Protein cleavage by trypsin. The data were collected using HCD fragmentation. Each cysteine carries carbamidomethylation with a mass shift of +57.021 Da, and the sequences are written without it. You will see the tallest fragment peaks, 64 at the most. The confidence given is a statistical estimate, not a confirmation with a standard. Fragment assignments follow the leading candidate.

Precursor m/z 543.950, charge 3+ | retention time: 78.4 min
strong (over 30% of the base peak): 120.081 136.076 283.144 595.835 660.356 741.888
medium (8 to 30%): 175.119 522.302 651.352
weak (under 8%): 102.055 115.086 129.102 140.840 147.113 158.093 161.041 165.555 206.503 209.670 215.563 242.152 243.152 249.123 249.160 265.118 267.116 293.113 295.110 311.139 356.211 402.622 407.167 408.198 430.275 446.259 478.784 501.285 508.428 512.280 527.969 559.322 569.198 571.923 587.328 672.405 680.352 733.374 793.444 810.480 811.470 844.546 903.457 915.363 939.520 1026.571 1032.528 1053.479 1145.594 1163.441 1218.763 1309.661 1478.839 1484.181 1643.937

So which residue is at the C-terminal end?
Arginine, written R.

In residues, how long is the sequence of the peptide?
13 residues long.

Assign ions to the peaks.
660.356,y(11)^2
120.081,imm(F)
741.888,y(12)^2
136.076,imm(Y)
595.835,y(10)^2
283.144,a(2)
175.119,y(1)
522.302,y(9)^2
651.352,y(11)-H2O^2
311.139,b(2)
430.275,y(4)
672.405,y(6)
293.113,internal-YE
1026.571,y(9)-NH3
559.322,y(5)
478.784,y(8)^2
265.118,internal-YE-CO
811.470,y(7)-NH3
587.328,y(10)-NH3^2
158.093,y(1)-NH3
733.374,y(12)-NH3^2
102.055,imm(E)

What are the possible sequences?
FYEFSQRLEAALR 0.99

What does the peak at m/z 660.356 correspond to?
The annotation at m/z 660.356 is y(11)^2, which stands for the last 11 residues (EFSQRLEAALR), charge 2+.

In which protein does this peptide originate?
CYFIP-related Rac1 interactor B (CYRIB, Q9NUQ9), residues 93 to 105.

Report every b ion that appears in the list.
b2.